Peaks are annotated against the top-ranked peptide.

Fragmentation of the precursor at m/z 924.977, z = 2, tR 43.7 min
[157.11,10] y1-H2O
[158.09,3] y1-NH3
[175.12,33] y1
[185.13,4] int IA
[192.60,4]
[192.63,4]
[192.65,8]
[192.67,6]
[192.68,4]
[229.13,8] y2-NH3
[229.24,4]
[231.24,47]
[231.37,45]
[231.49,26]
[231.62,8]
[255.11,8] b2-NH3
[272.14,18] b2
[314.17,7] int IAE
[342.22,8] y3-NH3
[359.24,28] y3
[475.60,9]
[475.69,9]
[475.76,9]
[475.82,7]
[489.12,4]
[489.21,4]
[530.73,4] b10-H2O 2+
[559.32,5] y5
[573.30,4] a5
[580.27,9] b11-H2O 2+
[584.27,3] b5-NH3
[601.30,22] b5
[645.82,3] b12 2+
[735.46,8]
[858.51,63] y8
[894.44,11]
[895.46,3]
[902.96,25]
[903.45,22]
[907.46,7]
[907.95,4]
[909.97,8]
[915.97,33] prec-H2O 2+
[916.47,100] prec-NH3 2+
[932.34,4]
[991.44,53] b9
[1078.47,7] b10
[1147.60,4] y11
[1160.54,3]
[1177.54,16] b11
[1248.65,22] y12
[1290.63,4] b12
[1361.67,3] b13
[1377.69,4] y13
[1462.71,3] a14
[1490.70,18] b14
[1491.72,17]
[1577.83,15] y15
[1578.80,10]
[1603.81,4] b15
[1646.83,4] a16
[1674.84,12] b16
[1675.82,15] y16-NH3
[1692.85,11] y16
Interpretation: RDTVETSSDSVIAEIAR
Match confidence: firm
Close rivals: none
Calculated mass: 1847.9225 Da; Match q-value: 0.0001; Observed mass: 1847.939 Da

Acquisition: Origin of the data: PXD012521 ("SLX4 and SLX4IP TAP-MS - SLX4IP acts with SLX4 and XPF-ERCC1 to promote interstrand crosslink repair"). Species: Homo sapiens. Sample conditions: strain: HEK293T; material: cells; genotype: stable expression of C-terminal SFB-tagged SLX4IP; treatment: untreated; extract: tandem affinity purification (streptavidin and S-protein beads). Digestion protease: trypsin. MS2 spectra: HCD, acquired on Q Exactive.